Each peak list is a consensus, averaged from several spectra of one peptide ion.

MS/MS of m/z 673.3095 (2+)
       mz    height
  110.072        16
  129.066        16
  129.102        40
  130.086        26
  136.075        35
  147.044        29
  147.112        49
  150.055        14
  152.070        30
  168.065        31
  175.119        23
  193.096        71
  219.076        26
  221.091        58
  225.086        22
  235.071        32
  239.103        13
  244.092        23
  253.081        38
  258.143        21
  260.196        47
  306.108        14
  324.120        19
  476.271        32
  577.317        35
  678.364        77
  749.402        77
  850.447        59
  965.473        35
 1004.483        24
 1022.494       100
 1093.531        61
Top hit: GY[+31.9898]AGDTATTSEIK
Confidence: confident
Modified residues: dioxidation on Y2
Calculated monoisotopic mass: 1344.6045 Da
Share of listed intensity explained: 72%
Cleavages seen: 10 of 12
Organism: Escherichia coli
Fragment assignments:
129.07	internal AG
129.10	y1-H2O+
130.09	y1-NH3+
136.08	Y immonium
147.11	y1+
225.09	a2+
235.07	b2-H2O+
244.09	internal AGD
253.08	b2+
260.20	y2+
306.11	b3-H2O+
324.12	b3+
476.27	y4+
577.32	y5+
678.36	y6+
749.40	y7+
850.45	y8+
965.47	y9+
1004.48	y10-H2O+
1022.49	y10+
1093.53	y11+

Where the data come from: The specimen is from Escherichia coli. Method used for fragmentation: HCD.